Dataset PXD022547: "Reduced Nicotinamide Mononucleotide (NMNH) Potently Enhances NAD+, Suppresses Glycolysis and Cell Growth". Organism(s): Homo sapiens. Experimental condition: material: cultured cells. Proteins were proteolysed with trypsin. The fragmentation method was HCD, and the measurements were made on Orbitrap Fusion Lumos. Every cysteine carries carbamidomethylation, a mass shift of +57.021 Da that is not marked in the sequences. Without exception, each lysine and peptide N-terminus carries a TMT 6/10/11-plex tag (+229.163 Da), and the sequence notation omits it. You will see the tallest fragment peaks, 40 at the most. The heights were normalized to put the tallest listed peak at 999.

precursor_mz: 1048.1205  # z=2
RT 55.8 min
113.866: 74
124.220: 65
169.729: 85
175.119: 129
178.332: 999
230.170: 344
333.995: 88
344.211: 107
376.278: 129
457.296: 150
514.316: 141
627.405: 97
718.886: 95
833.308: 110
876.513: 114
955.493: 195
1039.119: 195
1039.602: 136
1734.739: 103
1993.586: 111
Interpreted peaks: 376.278: y1 +K, 955.493: y6, 876.513: y12²⁺, 344.211: b1 +N, 457.296: b2 +L, 514.316: b3 +G, 627.405: b4 +I, 1039.119: prec-H2O²⁺, 1039.602: prec-NH3²⁺, 230.170: whole tag
Sequence: NLGIGKVSSFEEK
Match confidence: 99%
Mods: only the fixed ones
Molecular formula: C86[13C]12H162N19[15N]3O27
Theoretical neutral mass: 2094.2293 Da
Share of listed intensity explained: 46%
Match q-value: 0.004
Taxon: Homo sapiens
Measured neutral mass: 2094.226 Da